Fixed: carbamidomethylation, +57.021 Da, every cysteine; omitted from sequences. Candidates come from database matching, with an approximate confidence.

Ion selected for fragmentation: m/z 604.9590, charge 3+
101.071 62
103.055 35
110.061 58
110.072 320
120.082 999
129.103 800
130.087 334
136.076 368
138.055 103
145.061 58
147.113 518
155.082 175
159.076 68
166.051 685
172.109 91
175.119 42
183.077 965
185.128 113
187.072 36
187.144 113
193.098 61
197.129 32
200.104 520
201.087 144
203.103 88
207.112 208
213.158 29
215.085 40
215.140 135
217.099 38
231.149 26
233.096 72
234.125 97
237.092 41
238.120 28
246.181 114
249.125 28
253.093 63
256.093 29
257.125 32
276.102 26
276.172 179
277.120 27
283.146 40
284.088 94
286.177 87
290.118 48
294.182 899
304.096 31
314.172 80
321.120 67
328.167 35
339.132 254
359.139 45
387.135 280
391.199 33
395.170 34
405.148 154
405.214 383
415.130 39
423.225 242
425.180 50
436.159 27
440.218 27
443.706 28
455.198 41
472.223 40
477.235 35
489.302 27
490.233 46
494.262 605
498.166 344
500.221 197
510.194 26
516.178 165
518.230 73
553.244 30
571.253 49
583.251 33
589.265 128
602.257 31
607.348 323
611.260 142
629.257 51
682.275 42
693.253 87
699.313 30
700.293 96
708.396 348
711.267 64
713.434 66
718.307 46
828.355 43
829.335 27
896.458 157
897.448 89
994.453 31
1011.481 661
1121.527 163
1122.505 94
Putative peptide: DAAHDGGSFVGYFKDVK
Estimated probability: 0.90
Mods: none
Chemical formula: C82H117N21O26
Bonds covered: 7 of 16
Protein: Flagellar filament outer layer protein (HMPREF9195_02104, A0AA87TE87)
Location: 264-280
Assigned peaks: [(110.072, "imm H"), (120.082, "imm F"), (129.103, "y1-H2O"), (130.087, "y1-NH3"), (136.076, "imm Y"), (147.113, "y1"), (159.076, "a2"), (187.072, "b2"), (246.181, "y2"), (395.170, "b4"), (489.302, "y4"), (510.194, "b5"), (693.253, "b8-H2O"), (711.267, "b8"), (718.307, "b14-NH3 2+")]

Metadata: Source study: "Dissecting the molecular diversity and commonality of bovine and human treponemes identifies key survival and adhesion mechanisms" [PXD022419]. Recorded for this sample: material: cell pellet. Digestion of the proteins employed trypsin. Which instrument? Q Exactive.